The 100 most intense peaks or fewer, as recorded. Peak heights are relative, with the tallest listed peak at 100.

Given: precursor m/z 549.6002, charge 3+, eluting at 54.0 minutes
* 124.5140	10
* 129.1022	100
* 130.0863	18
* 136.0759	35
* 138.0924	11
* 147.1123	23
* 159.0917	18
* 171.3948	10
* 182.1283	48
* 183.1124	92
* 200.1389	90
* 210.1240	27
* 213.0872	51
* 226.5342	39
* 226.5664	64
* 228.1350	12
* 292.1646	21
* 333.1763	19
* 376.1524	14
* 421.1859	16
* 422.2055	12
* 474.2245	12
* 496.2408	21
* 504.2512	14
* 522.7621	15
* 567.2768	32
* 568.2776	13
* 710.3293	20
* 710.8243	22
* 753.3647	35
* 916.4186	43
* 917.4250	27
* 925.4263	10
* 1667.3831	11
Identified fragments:
129.10 → y1-18
130.09 → y1-17
136.08 → imm(Y)
147.11 → y1
159.09 → imm(W)
200.14 → a2
210.12 → b2-18
213.09 → int(PD)
228.14 → b2
292.16 → int(YK)
333.18 → y3
376.15 → int(PDY)
421.19 → int(YWA)
422.21 → b4-18
496.24 → y4
522.76 → y8(2+)
567.28 → y5
568.28 → y5 iso1
710.33 → y11(2+)
710.82 → y11(2+) iso1
753.36 → y6
916.42 → y7
917.43 → y7 iso1
Peptide matches:
1. QVPDYKYWAYGEK | 99%
Modifications: none | Elemental formula: C79H107N17O22 | Explained intensity: 68% | Bond coverage: 8 of 12 | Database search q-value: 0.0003 | Protein: ABC-type dipeptide transport system, periplasmic component (Ferpe_1462, H9UDD8) | Protein positions: 214-226

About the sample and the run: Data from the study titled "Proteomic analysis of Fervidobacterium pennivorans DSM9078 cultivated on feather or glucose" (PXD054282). Sample source (organism): Fervidobacterium pennivorans DSM 9078. Sample details: strain: DSM 9078; genome: CP003260. Protease: trypsin. The instrument was Orbitrap Exploris 480.